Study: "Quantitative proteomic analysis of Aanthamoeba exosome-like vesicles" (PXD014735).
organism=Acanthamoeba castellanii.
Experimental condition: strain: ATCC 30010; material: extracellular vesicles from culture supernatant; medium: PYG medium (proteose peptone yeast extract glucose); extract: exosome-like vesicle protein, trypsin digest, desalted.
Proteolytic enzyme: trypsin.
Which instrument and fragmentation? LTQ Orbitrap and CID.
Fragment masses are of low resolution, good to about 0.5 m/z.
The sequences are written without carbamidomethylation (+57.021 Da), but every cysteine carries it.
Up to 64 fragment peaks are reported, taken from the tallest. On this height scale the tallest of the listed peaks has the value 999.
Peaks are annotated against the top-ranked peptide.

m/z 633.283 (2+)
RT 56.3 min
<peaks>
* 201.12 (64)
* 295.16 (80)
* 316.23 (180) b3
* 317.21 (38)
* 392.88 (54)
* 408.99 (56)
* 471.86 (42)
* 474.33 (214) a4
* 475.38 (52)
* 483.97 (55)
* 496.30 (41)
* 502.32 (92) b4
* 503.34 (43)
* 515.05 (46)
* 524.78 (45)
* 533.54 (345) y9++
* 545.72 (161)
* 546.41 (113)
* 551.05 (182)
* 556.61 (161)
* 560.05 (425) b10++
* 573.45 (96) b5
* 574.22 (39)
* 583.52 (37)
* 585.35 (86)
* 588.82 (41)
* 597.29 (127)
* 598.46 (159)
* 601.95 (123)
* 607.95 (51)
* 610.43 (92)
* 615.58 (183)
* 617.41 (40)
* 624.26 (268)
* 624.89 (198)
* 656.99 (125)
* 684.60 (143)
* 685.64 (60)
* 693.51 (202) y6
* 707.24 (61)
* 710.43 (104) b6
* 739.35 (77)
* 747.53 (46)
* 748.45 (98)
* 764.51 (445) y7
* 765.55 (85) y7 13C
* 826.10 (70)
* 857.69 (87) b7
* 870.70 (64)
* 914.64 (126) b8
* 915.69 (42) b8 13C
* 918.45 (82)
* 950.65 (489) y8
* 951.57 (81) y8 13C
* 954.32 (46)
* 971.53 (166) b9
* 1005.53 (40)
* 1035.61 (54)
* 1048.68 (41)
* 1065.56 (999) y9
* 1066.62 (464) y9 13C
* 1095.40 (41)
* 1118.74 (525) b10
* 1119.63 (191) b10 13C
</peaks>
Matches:
  SLDWAHFGGFE [99%]
Mods: none
Formula: C60H76N14O17
Share of listed intensity explained: 59%
Cleavages seen: 9 of 10
Protein match: Uncharacterized protein (ACA1_323420, L8H326)
Protein positions: 60-70
Protein's organism: Acanthamoeba castellanii
Measured neutral mass: 1264.551 Da
Residues the ladder does not order: S1-L2